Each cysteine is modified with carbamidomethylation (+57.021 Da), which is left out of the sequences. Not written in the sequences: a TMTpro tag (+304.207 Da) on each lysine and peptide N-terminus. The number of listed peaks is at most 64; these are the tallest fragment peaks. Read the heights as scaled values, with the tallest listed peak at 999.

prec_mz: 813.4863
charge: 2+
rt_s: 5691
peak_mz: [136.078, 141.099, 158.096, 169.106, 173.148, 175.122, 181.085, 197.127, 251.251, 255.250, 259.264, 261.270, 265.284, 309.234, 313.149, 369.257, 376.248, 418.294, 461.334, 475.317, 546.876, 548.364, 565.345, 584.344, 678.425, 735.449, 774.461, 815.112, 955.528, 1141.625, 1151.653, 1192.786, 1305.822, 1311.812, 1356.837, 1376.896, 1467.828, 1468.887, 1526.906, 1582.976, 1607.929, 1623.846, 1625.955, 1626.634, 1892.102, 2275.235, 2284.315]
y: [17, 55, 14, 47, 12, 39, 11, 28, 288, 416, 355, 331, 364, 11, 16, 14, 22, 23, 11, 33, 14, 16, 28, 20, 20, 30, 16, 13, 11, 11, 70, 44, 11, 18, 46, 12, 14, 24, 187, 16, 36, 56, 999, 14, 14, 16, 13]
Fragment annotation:
175.122,y_1 +R
584.344,y_6
955.528,y_10
1151.653,y_12 +PV
376.248,b_1 +A
475.317,b_2 +V
1625.955,p
Top hit: AVPVSNVAPAAIGR
Conf.: high
Elemental formula: C66[13C]7H125N19[15N]2O20; Precursor error: -0.3 ppm; Share of listed intensity explained: 31%; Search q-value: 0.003

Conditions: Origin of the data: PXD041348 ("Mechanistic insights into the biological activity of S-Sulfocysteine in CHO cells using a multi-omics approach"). The sample under study is from Cricetulus griseus. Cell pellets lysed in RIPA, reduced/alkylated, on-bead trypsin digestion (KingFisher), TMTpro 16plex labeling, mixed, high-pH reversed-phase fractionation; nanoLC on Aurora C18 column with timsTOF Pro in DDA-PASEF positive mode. Conditions of this sample: run type: fraction series; strain: CHO-K1 GS; material: cells; extract: tryptic peptides, high pH reversed-phase fraction; fraction: fraction 3. enzyme=trypsin. Instrument | timsTOF Pro.